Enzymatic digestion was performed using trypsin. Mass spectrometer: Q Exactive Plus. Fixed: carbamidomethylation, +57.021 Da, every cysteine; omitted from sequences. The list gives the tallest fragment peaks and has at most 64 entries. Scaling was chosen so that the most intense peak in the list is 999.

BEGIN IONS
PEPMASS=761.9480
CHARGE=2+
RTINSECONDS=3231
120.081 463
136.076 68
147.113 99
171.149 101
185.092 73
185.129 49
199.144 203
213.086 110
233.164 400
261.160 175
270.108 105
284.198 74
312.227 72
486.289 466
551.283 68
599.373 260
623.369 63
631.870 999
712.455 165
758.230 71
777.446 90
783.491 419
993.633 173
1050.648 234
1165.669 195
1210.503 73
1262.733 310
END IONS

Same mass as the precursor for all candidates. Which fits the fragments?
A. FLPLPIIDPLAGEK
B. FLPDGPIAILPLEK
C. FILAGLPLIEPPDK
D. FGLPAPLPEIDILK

B; FLPDGPIAILPLEK. Matched b and y ion counts: 5 for A, 11 for B, 4 for C and 1 for D.

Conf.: 0.99
Fragment ions:
Imm-F 120.081
y1 147.113
int PD-CO 185.092
int IA 185.129
int PD 213.086
a2 233.164
b2 261.160
int PDG 270.108
y4 486.289
int PDGPIA 551.283
y5 599.373
y12++ 631.870
y6 712.455
y7 783.491
y9 993.633
y10 1050.648
y11 1165.669
y12 1262.733